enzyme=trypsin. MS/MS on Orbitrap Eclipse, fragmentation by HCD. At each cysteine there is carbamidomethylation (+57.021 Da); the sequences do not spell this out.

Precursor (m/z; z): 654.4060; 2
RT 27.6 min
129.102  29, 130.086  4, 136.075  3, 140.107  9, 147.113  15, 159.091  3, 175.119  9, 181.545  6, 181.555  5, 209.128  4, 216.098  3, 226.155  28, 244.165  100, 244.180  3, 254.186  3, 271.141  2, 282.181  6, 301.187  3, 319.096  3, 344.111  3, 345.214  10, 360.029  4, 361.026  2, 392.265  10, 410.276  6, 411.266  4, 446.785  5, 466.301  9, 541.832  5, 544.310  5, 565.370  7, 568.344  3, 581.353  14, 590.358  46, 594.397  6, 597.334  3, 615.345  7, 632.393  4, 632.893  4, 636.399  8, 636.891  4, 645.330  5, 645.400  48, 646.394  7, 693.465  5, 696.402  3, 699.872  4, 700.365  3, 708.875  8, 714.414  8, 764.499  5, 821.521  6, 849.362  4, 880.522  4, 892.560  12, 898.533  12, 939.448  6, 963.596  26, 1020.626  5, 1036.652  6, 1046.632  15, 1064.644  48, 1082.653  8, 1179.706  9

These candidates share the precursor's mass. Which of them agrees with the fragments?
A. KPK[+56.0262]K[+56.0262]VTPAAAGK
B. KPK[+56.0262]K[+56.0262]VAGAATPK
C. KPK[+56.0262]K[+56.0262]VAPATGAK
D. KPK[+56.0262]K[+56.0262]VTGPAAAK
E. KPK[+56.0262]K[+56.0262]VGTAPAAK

The answer is B. Number of matched b and y ions: 13 for A, 23 for B, 15 for C, 13 for D and 13 for E.

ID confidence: highly likely, 90%
Annotated peaks:
- y1, 147.113
- y2, 244.165
- y3, 345.214
- y6, 544.310
- y7, 615.345
- y8, 714.414
- y9, 898.533
- y10, 1082.653
- y10++, 541.832
- y11, 1179.706
- y11++, 590.358
- b2, 226.155
- b3, 410.276
- b4, 594.397
- b5, 693.465
- b6, 764.499
- b7, 821.521
- b7++, 411.266
- b8, 892.560
- b8++, 446.785
- b9, 963.596
- b10, 1064.644
- b11++, 581.353
- y1-H2O, 129.102
- y1-NH3, 130.086
- y7-H2O, 597.334
- y8-H2O, 696.402
- y9-H2O, 880.522
- b2-NH3, 209.128
- b3-H2O, 392.265
- b10-H2O, 1046.632
- a10, 1036.652
- prec-H2O++, 645.400
- internal PK[+56.0262]-CO, 254.186
- internal AGAA, 271.141
- internal PK[+56.0262], 282.181
- internal PK[+56.0262]K[+56.0262], 466.301
- internal PK[+56.0262]K[+56.0262]V, 565.370